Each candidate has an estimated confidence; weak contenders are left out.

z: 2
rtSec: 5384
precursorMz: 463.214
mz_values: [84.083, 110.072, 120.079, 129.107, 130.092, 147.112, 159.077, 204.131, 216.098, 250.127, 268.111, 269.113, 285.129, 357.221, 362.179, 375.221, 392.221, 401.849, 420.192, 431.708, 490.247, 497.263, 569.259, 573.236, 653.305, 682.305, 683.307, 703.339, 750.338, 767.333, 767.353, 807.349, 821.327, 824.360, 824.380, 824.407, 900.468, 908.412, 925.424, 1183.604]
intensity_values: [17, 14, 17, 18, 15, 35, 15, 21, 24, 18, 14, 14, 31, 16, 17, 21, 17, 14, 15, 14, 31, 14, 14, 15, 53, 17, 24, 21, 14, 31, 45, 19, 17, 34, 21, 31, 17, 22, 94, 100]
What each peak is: y1 (147.11), b2 (159.08), y3 (375.22), y4 (490.25), y5 (653.31), y6 (767.35), y7-NH3 (807.35), y7 (824.38), parent (925.42)
Proposed peptides:
1) TGNYDEVK (0.99)
Mods: none; Theoretical neutral mass: 924.4189 Da; Bond coverage: 6 of 7

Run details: Digestion enzyme: trypsin.